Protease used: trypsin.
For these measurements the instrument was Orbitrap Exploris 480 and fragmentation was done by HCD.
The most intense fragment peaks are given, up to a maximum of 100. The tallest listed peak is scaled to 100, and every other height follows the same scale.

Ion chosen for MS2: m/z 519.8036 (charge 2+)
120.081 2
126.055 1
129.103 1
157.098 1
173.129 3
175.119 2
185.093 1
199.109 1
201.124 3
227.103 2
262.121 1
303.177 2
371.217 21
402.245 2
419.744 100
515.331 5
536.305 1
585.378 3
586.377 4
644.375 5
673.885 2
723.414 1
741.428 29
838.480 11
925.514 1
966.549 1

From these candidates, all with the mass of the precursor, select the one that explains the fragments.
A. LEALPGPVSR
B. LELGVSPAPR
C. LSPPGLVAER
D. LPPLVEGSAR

The answer is C. b and y ions matched to peaks: 2 for A, 2 for B, 8 for C and 2 for D.

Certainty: 99%
Peak assignments: 157.098 (int. SP-CO) | 173.129 (a2) | 175.119 (y1) | 185.093 (int. SP) | 201.124 (b2) | 371.217 (y7 2+) | 419.744 (y8 2+) | 644.375 (y6) | 723.414 (y7-H2O) | 741.428 (y7) | 838.480 (y8) | 925.514 (y9)